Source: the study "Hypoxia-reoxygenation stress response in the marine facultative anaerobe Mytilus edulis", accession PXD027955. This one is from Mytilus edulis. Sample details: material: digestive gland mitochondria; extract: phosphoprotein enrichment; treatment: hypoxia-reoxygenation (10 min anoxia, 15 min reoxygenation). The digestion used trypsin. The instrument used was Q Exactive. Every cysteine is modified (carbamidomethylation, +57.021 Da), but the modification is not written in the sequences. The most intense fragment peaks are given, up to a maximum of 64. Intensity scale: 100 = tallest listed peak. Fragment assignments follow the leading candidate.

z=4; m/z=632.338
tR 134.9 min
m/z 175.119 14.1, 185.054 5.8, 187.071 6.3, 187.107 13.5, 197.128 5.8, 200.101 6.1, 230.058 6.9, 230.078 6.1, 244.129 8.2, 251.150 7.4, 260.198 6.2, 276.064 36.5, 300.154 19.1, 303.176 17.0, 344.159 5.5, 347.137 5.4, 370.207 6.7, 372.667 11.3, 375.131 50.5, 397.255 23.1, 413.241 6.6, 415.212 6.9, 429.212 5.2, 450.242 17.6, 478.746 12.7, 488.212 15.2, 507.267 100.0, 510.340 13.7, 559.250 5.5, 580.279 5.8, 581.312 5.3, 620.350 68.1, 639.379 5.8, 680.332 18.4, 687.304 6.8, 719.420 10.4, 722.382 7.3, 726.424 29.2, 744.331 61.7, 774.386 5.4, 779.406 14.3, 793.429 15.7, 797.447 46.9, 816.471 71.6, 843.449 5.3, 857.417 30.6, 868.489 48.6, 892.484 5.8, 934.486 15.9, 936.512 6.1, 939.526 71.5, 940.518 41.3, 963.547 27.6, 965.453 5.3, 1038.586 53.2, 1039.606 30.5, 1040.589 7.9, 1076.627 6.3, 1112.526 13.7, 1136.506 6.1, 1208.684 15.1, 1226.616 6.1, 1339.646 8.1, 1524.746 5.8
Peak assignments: y1 at 175.12 | b2 at 187.11 | b3 at 244.13 | internal GEI at 300.15 | y3 at 303.18 | internal GEII at 413.24 | y4 at 450.24 | y5 at 507.27 | y6 at 620.35 | y7 at 719.42 | y8 at 816.47 | y9 at 963.55 | y10 at 1076.63
Likeliest peptide: SVGEIIKDYDSDKLFPVLGFGAR
ID confidence: 0.99
Explained intensity: 31%; Bonds covered: 11 of 22; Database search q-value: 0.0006; Source protein: Nicotinic receptor-associated protein 1,Protein BONZAI 1,Protein BONZAI 2,Copine-5,Copine-8,Copine-1,Copine-2,Copine-A,Copine-4,Cop ine-9,Copine-7,Copine-6,Protein BONZAI 3,Copine-3 (MEDL_65607, A0A8S3V7M3); Protein positions: 340-362; Species: Mytilus edulis; Neutral mass: 2525.323 Da; Residues the ladder does not order: S1-V2, E4-K13, G21-A22